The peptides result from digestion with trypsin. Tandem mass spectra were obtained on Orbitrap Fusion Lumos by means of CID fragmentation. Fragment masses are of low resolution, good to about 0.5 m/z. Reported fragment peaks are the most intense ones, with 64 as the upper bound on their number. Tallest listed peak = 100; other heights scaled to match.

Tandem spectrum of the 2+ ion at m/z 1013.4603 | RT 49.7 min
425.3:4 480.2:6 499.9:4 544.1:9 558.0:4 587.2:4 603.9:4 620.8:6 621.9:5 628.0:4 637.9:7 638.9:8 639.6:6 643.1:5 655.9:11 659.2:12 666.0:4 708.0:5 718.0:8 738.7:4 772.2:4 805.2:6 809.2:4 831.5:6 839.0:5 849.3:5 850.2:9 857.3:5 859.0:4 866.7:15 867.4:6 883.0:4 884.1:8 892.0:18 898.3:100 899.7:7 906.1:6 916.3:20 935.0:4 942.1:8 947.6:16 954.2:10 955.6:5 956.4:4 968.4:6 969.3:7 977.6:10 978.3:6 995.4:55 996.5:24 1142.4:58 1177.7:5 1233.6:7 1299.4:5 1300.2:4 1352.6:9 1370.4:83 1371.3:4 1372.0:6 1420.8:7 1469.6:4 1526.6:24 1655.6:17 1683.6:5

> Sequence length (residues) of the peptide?
18 residues.

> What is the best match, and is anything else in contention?
NQQEGVC[Nethylmaleimide]PEGSIDNSPVK
Reliability: 0.99

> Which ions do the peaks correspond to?
mz,ion
544.1,y5
659.2,y6
772.2,y7
884.1,b7
898.3,y9-H2O
916.3,y9
947.6,y17-H2O(2+)
1142.4,y11
1370.4,y12
1371.3,y12 13C
1469.6,y13
1526.6,y14
1655.6,y15
1683.6,b15

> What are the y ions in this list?
y5, y6, y7, y9, y11, y12, y13, y14 and y15.